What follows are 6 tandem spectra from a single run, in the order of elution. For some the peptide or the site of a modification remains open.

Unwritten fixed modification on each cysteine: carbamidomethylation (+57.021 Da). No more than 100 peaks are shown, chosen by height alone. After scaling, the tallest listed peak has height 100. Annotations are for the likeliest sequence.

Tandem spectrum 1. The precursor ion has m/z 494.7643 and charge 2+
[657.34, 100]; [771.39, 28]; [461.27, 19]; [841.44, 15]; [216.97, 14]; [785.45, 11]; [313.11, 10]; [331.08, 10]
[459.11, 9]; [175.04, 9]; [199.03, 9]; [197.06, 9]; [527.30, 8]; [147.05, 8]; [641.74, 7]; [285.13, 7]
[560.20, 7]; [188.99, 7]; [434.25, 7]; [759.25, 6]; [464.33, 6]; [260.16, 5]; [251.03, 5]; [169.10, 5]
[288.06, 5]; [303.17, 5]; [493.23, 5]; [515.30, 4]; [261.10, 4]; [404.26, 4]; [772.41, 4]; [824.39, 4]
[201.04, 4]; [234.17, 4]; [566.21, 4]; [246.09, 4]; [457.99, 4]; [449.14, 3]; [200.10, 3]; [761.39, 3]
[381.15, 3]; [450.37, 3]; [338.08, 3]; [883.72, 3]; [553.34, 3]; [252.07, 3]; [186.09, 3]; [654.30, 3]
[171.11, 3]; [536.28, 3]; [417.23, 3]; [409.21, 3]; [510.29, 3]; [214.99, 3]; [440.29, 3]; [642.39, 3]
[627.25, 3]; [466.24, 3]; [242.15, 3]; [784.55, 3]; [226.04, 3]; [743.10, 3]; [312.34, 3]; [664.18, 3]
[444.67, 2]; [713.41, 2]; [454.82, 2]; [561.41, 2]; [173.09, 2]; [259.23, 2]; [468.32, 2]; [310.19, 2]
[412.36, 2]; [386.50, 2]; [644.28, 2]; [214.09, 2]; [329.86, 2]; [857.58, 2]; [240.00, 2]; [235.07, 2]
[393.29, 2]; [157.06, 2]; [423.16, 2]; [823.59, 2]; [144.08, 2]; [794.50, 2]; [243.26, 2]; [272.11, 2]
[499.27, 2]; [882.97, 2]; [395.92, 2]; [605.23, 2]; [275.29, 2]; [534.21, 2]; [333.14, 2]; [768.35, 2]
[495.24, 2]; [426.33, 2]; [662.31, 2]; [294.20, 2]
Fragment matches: none
Peptide: no confident match

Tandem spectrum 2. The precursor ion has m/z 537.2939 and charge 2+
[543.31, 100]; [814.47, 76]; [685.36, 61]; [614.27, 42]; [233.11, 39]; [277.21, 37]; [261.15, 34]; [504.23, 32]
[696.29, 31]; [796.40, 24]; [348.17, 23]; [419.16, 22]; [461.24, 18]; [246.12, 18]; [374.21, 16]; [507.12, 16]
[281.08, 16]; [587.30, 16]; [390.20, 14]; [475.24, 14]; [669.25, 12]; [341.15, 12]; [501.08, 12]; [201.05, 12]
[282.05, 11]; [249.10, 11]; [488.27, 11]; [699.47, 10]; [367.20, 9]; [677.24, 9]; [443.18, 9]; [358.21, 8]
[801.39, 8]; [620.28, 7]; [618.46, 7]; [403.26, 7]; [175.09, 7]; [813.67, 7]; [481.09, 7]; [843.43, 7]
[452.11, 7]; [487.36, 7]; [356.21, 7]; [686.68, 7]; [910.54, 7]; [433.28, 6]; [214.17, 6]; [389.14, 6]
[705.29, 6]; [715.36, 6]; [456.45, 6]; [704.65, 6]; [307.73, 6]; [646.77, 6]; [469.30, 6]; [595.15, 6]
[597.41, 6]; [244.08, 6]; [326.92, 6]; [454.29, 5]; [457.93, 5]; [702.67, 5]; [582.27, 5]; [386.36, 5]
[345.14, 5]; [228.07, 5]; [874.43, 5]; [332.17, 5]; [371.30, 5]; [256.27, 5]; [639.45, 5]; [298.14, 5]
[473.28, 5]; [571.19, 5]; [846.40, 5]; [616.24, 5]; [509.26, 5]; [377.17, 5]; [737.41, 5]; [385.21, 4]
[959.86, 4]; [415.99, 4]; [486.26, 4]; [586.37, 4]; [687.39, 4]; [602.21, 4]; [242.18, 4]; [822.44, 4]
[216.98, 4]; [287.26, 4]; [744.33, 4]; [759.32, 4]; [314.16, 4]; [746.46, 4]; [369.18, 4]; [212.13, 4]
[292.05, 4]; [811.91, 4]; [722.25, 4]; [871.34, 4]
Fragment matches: none
Peptide: not identified

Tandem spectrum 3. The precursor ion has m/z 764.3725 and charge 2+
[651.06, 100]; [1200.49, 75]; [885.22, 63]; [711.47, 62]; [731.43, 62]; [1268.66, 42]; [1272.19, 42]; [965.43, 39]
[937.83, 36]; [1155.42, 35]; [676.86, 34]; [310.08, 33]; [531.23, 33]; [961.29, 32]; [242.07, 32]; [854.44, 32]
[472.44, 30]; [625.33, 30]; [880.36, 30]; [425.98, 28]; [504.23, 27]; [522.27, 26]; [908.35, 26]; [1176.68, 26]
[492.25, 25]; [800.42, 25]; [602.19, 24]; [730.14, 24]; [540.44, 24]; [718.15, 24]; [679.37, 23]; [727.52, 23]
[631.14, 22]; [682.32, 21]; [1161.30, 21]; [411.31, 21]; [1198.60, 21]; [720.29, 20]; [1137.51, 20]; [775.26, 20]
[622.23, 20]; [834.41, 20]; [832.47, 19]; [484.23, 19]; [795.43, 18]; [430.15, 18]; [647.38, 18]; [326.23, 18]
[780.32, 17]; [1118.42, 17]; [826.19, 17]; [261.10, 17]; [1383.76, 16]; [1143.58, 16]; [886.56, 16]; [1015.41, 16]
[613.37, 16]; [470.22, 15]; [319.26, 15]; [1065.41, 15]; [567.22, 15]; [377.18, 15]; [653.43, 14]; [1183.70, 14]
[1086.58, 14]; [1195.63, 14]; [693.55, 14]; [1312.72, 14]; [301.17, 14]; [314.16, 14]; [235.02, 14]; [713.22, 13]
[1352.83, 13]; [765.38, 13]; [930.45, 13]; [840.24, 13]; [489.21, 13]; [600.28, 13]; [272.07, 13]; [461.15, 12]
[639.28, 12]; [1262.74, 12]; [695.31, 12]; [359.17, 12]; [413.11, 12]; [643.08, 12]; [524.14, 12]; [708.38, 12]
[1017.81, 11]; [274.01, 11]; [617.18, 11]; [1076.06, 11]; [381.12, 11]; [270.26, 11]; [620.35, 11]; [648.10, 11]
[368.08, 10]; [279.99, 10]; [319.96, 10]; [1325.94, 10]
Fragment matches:
242.07  y2-H2O
310.08  b3-H2O
314.16  y3-NH3
489.21  y5
620.35  y6
625.33  b6-H2O
643.08  b6
780.32  b7
885.22  y8
908.35  b8
1143.58  y10
1200.49  y11
1268.66  b12
Peptide: MPVGEEHQMSAALK
Probability correct: 75%

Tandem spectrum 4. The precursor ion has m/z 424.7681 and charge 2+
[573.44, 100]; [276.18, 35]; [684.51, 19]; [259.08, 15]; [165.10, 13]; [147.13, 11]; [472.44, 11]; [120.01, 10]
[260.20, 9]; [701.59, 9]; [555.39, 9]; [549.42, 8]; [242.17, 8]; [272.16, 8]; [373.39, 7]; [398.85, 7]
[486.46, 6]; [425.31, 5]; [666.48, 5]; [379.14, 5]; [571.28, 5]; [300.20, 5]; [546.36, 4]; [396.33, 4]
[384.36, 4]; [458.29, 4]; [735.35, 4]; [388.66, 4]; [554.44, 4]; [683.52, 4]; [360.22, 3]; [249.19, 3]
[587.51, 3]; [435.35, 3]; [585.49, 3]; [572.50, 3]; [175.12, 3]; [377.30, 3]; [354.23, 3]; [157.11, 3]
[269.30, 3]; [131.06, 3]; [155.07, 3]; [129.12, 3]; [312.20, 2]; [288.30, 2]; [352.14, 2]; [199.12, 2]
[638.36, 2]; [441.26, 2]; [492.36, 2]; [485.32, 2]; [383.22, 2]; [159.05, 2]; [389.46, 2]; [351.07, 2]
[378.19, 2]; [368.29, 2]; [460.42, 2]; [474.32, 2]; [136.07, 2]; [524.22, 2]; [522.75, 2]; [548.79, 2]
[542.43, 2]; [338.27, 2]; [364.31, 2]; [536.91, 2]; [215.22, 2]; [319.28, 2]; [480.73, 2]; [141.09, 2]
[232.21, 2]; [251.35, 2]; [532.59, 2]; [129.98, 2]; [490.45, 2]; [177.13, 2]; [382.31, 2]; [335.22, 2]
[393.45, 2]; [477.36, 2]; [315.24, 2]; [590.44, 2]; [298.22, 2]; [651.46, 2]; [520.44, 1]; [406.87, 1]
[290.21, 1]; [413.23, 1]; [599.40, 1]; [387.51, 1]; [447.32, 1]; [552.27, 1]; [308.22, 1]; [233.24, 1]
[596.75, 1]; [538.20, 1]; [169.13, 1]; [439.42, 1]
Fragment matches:
129.12  y1-H2O
147.13  y1
242.17  y2-H2O
259.08  b2-NH3
260.20  y2
276.18  b2
360.22  b3-NH3
373.39  y3
377.30  b3
458.29  b4-H2O
472.44  y4
555.39  y5-H2O
571.28  b5-H2O
573.44  y5
683.52  y6-H2O
684.51  y6-NH3 or b6-H2O
701.59  y6
Peptide: FQTVILK
Probability correct: 95%
Share of listed intensity explained: 53%; Bond coverage: 6 of 6; Residues whose order the peaks leave open: none

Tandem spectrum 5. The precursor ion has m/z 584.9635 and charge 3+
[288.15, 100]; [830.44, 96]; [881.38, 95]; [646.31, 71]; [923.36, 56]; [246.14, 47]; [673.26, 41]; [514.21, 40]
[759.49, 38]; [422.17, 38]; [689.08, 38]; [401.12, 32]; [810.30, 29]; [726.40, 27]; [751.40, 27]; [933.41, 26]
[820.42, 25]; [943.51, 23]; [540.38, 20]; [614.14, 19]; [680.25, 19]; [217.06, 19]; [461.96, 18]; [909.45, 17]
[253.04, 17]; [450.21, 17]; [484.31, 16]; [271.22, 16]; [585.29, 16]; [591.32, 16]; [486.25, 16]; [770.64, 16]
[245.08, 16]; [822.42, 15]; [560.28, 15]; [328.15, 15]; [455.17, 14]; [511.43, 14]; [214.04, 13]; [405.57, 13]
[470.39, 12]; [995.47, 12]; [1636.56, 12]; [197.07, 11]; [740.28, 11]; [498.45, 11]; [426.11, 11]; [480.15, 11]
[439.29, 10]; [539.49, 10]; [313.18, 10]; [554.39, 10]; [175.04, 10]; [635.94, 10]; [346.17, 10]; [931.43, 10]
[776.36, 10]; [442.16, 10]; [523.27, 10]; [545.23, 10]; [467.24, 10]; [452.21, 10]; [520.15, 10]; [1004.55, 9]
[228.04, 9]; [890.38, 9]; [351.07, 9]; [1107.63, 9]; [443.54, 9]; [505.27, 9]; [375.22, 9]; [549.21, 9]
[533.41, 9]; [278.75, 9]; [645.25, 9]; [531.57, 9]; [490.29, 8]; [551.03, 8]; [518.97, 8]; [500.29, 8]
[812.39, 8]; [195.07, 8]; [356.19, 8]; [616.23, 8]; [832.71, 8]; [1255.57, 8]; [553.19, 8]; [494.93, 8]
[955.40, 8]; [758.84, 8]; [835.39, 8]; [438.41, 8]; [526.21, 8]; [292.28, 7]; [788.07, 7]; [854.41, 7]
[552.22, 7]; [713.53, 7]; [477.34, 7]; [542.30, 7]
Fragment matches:
246.14  y2
253.04  b2
405.57  b7(2+)
422.17  b12(3+)
490.29  y4
539.49  y15(3+)
545.23  b10-H2O(2+)
554.39  b10(2+)
616.23  b5
645.25  a6
646.31  y6
673.26  b6
759.49  y7
810.30  b7
812.39  y8-H2O
830.44  y8
923.36  b8
943.51  y9
1107.63  b10
Peptide: HDEAYGHIAIGVEDVK
Probability correct: 95%
Share of listed intensity explained: 31%; Bond coverage: 10 of 15; Residues whose order the peaks leave open: E3-Y5, G11-V12, E13-D14, V15-K16

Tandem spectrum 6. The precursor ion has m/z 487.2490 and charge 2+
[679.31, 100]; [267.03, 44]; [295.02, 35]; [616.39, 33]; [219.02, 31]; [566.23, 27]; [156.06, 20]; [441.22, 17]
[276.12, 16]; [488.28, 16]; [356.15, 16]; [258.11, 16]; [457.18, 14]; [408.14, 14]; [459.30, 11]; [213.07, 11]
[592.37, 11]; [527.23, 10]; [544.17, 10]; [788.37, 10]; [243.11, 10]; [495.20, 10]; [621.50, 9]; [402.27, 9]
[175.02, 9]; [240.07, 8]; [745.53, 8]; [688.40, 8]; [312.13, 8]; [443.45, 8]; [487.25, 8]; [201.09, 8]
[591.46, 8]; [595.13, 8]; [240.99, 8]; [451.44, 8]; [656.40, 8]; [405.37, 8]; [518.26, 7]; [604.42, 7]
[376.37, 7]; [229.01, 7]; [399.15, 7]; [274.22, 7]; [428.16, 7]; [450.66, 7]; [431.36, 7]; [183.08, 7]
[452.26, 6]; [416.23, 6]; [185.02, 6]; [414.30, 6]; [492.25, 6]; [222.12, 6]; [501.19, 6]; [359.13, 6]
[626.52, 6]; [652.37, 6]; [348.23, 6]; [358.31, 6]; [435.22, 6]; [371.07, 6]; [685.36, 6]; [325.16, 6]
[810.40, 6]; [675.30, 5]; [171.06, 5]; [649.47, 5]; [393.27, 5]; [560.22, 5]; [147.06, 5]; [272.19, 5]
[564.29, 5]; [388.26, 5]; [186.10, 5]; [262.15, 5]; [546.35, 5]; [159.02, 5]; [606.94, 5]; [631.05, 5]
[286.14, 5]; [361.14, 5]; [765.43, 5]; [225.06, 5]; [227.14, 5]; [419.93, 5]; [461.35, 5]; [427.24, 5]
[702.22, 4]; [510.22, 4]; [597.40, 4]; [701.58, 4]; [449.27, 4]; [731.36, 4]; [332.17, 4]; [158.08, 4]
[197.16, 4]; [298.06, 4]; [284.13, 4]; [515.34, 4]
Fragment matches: none
Peptide: unassigned

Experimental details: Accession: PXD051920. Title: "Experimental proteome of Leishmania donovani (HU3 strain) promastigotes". Origin (species): Leishmania donovani. Mid-log promastigotes lysed in SDS/urea buffer; S-Trap trypsin digestion or short-run SDS-PAGE in-gel digestion with trypsin or chymotrypsin; C18 desalting; nanoLC (180 min gradient, C18) on LTQ-Orbitrap Velos Pro, top-20 DDA with dynamic exclusion. Sample conditions: strain: HU3; material: promastigote cells; time: mid-logarithmic growth phase; medium: RPMI with 10% fetal bovine serum and hemin. Proteins were digested with trypsin. Instrument of acquisition: LTQ Orbitrap Velos. Fragment m/z values are accurate only to about 0.5.